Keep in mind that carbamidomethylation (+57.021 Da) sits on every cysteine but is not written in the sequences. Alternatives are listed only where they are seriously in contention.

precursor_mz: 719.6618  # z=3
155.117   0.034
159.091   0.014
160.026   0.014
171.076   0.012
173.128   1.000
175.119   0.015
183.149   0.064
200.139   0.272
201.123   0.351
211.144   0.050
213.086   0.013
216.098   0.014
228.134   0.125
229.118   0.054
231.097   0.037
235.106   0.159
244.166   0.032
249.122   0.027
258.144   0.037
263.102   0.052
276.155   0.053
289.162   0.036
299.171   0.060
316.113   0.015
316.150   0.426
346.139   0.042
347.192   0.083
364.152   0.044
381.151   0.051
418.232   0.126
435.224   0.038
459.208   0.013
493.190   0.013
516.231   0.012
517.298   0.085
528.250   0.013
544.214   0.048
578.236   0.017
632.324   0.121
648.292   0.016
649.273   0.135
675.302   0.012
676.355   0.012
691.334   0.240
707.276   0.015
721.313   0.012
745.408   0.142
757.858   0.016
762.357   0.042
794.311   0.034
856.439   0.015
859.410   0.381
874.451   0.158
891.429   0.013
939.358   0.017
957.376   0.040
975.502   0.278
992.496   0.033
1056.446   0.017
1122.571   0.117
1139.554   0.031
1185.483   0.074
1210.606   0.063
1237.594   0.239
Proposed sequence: DQHYYSYVELPLACEGGR
Certainty: 99%
Lower-ranked matches: none found
Modified residues: only the fixed ones | Monoisotopic mass: 2155.9633 Da | Explained intensity: 16% | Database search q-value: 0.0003 | Protein: Plexin-B1 (PLXNB1, O43157) | Order taken from the database: D1-H3, C14-E15
Peaks accounted for: 859.410 (y8) | 649.273 (y6) | 1185.483 (b9) | 381.151 (b3) | 544.214 (b4) | 762.357 (y7) | 957.376 (b7) | 289.162 (y3) | 794.311 (b6) | 939.358 (b7-H2O) | 578.236 (y5) | 1056.446 (b8) | 707.276 (b5) | 175.119 (y1) | 216.098 (a2)

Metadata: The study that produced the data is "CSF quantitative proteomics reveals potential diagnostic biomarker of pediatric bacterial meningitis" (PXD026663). The material is from Homo sapiens. The sample: material: cerebrospinal fluid. The peptides come from proteins digested with trypsin. MS instrument: Q Exactive. Peaks come from MaxQuant's processed lists, in which most multiply charged fragments are given as 1+.